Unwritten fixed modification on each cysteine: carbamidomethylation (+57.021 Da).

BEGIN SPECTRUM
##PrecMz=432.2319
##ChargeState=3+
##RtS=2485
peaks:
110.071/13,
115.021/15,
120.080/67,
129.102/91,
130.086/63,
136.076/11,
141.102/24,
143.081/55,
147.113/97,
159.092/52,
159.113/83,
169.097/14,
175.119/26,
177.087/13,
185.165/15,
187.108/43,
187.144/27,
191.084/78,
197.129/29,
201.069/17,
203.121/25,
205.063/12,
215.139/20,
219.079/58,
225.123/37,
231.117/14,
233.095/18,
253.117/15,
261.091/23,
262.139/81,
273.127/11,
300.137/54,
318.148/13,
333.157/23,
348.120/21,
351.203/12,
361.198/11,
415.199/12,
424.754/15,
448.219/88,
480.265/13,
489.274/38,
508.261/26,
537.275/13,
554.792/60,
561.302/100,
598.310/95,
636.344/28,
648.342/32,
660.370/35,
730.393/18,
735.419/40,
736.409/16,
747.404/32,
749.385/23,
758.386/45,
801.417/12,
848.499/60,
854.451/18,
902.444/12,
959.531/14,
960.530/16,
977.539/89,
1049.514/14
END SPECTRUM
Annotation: 120.08 -> immonium F, 129.10 -> y1-H2O, 130.09 -> y1-NH3, 147.11 -> y1, 159.11 -> a2, 169.10 -> b2-H2O, 187.11 -> b2, 191.08 -> int(SM-CO), 201.07 -> int(SM-H2O), 219.08 -> int(SM), 233.10 -> int(ME-CO), 261.09 -> int(ME), 300.14 -> b3-H2O, 318.15 -> b3, 348.12 -> int(SME), 351.20 -> y3, 424.75 -> y7²⁺, 480.27 -> y8-H2O²⁺, 489.27 -> y8²⁺, 554.79 -> y9²⁺, 598.31 -> y10²⁺, 636.34 -> y5, 735.42 -> y6, 848.50 -> y7, 959.53 -> y8-H2O, 960.53 -> y8-H2O 13C, 977.54 -> y8
Likeliest peptide: VSMELVREGFK
ID confidence: 99%
Molecular formula: C57H95N15O17S
Calculated monoisotopic mass: 1293.6751 Da
Explained intensity: 54%
Cleavages seen: 8 of 10
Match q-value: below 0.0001
Source protein: Alpha-1B-glycoprotein (A1bg, Q19LI2)
Location: 448-458
Order taken from the database: R7-E8, G9-F10

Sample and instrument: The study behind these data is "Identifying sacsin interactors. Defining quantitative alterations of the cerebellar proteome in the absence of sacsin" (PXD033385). Species listed for the study: Homo sapiens and Mus musculus. The sample: strain: C57BL/6; material: cerebellum; genotype: Sacs knockout; extract: whole tissue lysate (8 M urea); method: Orbitrap Exploris 480. Digestion was done with trypsin. The fragments were produced by HCD.